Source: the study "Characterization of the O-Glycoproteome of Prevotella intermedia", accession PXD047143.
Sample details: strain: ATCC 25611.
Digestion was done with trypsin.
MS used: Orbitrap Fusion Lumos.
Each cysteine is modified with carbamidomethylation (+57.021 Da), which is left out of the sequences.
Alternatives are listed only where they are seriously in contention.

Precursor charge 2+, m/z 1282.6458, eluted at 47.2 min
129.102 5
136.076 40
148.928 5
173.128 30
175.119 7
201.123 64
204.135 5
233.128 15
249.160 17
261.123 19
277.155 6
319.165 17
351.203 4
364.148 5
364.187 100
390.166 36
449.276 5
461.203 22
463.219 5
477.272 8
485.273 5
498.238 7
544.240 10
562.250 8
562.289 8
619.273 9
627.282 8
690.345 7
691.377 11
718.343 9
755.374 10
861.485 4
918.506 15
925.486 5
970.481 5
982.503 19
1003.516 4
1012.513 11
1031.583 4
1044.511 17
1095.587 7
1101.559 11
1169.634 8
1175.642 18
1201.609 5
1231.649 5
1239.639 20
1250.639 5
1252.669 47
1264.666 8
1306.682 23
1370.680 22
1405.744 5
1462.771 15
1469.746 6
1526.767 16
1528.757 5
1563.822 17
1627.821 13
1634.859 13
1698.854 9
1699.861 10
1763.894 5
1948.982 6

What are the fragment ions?
364.187 → b3
201.123 → b2
136.076 → imm. Y
390.166 → int(PYE)
173.128 → a2
1306.682 → y13-CH4SO
461.203 → int(PYEA)
1370.680 → y13
1239.639 → y12
261.123 → int(PY)
982.503 → y9
1175.642 → y12-CH4SO
1044.511 → y20 2+
1563.822 → y16-CH4SO
249.160 → int(YL-CO)
1526.767 → y15
1462.771 → y15-CH4SO
233.128 → int(PY-CO)
918.506 → y9-CH4SO
1634.859 → y17-CH4SO
1627.821 → y16
691.377 → y6-CH4SO
1012.513 → y20-CH4SO 2+
1699.861 → y17 isotope
755.374 → y6
619.273 → int(PYEATG)
1698.854 → y17
562.250 → int(PYEAT)
477.272 → b4
627.282 → y5
1095.587 → y10
498.238 → y4
1469.746 → y14
277.155 → int(YL)
925.486 → y8
1405.744 → y14-CH4SO
364.148 → int(YEA)
1763.894 → y18-CH4SO
1250.639 → parent-CH4SO 2+
449.276 → a4
204.135 → y2
351.203 → y3
861.485 → y8-CH4SO
1031.583 → y10-CH4SO

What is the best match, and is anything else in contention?
TVYLPYEATGVMGSIGGIKEM(ox)FKG
Conf.: confident, 99%

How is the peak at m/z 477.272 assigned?
m/z 477.272 represents b4, namely the first 4 residues (TVYL), charge 1+.

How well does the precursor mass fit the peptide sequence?
The mass error is +2.7 ppm, as the calculated m/z is 1282.6424.

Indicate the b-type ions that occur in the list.
b2, b3 and b4.